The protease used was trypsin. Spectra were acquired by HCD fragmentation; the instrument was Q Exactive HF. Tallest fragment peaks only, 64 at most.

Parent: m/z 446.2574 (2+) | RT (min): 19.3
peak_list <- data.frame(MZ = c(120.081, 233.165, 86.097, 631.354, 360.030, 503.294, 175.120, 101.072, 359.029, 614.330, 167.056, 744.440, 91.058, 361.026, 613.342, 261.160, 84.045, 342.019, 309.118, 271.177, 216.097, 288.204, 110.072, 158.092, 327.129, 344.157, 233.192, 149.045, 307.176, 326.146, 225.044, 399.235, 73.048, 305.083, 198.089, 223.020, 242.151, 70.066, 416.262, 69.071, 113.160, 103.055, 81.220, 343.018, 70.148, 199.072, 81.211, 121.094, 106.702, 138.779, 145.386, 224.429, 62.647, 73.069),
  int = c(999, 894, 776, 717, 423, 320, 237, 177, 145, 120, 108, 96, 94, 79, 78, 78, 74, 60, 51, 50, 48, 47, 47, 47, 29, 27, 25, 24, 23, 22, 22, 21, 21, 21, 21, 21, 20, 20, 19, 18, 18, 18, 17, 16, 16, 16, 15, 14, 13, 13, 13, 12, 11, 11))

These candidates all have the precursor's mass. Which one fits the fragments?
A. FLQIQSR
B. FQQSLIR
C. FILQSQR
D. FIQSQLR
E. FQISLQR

Answer: D
Matched b and y ions by option: 5 for A, 3 for B, 4 for C, 7 for D and 4 for E.

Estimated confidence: 99%
Fragment ions:
175.120 y1
288.204 y2
416.262 y3
503.294 y4
631.354 y5
744.440 y6
261.160 b2
158.092 y1-NH3
271.177 y2-NH3
399.235 y3-NH3
613.342 y5-H2O
614.330 y5-NH3
307.176 y5-H2O(2+)
233.165 a2
198.089 int QS-H2O
216.097 int QS
242.151 int IQ
326.146 int QSQ-H2O
344.157 int QSQ
84.045 immonium Q-NH3
86.097 immonium L/I
101.072 immonium Q
120.081 immonium F